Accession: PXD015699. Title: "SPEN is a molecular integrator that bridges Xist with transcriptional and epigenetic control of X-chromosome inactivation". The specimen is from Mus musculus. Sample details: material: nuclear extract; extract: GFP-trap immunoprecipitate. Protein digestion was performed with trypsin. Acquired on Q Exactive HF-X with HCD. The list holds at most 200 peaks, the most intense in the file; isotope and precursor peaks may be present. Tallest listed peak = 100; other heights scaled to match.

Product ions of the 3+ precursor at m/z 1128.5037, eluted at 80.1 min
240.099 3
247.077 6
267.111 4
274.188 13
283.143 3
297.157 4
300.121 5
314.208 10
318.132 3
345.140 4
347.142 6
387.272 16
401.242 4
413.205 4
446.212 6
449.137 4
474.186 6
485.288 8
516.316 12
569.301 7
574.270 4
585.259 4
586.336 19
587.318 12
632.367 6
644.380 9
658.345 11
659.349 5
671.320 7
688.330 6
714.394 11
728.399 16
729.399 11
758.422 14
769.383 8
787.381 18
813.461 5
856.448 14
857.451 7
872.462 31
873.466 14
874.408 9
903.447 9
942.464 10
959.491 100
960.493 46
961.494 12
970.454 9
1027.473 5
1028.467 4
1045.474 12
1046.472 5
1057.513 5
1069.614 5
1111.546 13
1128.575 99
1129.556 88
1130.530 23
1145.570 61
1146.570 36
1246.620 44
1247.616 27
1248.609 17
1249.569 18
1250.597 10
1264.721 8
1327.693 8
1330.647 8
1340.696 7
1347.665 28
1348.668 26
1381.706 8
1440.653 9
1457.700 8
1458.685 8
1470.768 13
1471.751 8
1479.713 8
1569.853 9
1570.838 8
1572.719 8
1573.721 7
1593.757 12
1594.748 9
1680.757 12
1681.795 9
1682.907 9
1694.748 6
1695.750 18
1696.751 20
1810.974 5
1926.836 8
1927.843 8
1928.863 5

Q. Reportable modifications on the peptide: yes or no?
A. No modification to report.

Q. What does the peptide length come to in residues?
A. It has 31 residues.

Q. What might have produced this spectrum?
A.
  TLVSGEAESNGPTDVDMSDMTTWSNNQELVR - 0.99

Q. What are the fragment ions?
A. 247.077 (internal DM); 274.188 (y2); 314.208 (b3); 345.140 (internal SGEA); 387.272 (y3); 401.242 (b4); 413.205 (internal PTDV); 449.137 (internal DMSD); 516.316 (y4); 569.301 (b6-H2O); 644.380 (y5); 658.345 (b7); 659.349 (b7 13C); 758.422 (y6); 769.383 (b8-H2O); 787.381 (b8); 872.462 (y7); 873.466 (y7 13C); 874.408 (b9); 942.464 (y8-NH3); 959.491 (y8); 960.493 (y8 13C); 961.494 (y8 13C2); 970.454 (b10-H2O); 1027.473 (b11-H2O); 1045.474 (b11); 1046.472 (b11 13C); 1145.570 (y9); 1146.570 (y9 13C); 1246.620 (y10); 1247.616 (y10 13C); 1248.609 (y10 13C2); 1330.647 (y11-NH3); 1347.665 (y11); 1348.668 (y11 13C); 1440.653 (b15-NH3); 1457.700 (b15); 1572.719 (b16); 1573.721 (b16 13C); 1593.757 (y13); 1594.748 (y13 13C); 1680.757 (y14); 1926.836 (y16); 1927.843 (y16 13C); 1928.863 (y16 13C2)